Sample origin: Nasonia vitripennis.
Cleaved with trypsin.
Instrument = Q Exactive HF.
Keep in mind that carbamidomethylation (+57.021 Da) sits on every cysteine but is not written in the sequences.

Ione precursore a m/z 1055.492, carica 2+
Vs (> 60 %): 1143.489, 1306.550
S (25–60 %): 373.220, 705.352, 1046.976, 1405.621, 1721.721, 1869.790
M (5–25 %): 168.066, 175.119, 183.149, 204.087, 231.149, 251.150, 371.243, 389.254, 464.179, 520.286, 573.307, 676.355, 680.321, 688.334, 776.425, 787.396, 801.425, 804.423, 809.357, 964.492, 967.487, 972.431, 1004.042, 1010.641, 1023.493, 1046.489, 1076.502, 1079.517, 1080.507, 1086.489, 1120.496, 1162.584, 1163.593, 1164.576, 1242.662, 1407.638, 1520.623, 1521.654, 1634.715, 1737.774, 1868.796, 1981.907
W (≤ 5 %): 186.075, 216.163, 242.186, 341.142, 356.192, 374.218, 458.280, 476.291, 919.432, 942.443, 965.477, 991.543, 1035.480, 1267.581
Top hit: KLFSNDVYGNYECFPTR
Probability: 99%
Mods: only the fixed ones
Formula: C95H136N24O29S
Explained intensity: 65%
Cleavages seen: 12 of 16
Protein: m7GpppX diphosphatase (100121865, A0A7M7GFC5)
Position in protein: 108-124
Observed mass: 2108.969 Da
Order not shown by the fragments: K1-L2, N5-D6, G9-N10, P15-T16
Interpreted peaks: 175.12 (y_1), 242.19 (b_2), 356.19 (y_3-NH3), 371.24 (b_3-H2O), 373.22 (y_3), 389.25 (b_3), 458.28 (b_4-H2O), 464.18 (internal FSND), 476.29 (b_4), 520.29 (y_4), 573.31 (b_5-NH3), 680.32 (y_5), 688.33 (b_6-NH3), 705.35 (b_6), 776.43 (a_7), 787.40 (b_7-NH3), 804.42 (b_7), 809.36 (y_6), 967.49 (b_8), 972.43 (y_7), 1046.49 (parent-H2O++), 1046.98 (parent-NH3++), 1143.49 (y_9), 1306.55 (y_10), 1405.62 (y_11), 1721.72 (y_14), 1737.77 (b_14), 1868.80 (y_15), 1869.79 (y_15 iso1)